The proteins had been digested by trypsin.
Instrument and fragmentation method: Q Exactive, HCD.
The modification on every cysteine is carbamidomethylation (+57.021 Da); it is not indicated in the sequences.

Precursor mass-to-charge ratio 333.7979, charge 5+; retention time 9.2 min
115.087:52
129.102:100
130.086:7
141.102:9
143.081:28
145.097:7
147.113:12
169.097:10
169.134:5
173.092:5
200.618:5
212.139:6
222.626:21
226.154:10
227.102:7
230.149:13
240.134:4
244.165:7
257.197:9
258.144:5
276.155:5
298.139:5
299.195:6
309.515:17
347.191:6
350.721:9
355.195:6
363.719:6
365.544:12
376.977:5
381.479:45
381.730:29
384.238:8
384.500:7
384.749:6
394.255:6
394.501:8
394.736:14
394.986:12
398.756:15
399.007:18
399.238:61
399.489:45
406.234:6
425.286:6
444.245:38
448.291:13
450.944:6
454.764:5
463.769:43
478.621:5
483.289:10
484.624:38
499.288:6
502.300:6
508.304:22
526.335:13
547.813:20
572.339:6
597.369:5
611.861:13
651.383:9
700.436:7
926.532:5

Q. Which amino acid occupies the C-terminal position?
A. Lysine [K].

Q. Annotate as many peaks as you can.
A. 147.11 = y1 +K, 276.16 = y2 +E, 347.19 = y3 +A, 444.25 = y4 +P, 222.63 = y4^2+, 572.34 = y5 +K, 700.44 = y6 +K, 350.72 = y6^2+, 926.53 = y8 +PE, 463.77 = y8^2+, 309.52 = y8^3+, 499.29 = y9^2+ +A, 547.81 = y10^2+ +P, 365.54 = y10^3+, 611.86 = y11^2+ +K, 450.94 = y12^3+ +K, 484.62 = y13^3+ +T, 508.30 = y14^3+ +A, 143.08 = b2 +AA, 129.10 = y1-18, 130.09 = y1-17, 258.14 = y2-18, 406.23 = y7-18^2+, 454.76 = y8-18^2+, 651.38 = b7-17, 115.09 = a2, 141.10 = internal-PA-28, 145.10 = internal-AT-28, 169.10 = internal-PA, 173.09 = internal-AT, 212.14 = internal-TK-18, 226.15 = internal-KP, 227.10 = internal-PE, 230.15 = internal-TK, 257.20 = internal-KK, 298.14 = internal-APE, 355.20 = internal-PEK, 425.29 = internal-KKPA, 483.29 = internal-PEKK

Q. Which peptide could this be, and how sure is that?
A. AAATKKPAPEKKPAEK
Confidence in the match: strong

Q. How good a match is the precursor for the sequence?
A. A theoretical m/z of 333.7997 puts the error at -5.4 ppm.

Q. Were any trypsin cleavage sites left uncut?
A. Yes, 2; the enzyme did not cut after K5 and K11.

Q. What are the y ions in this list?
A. y1, y2, y3, y4, y5, y6, y8, y9, y10, y11, y12, y13 and y14.

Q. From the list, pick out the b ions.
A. b2.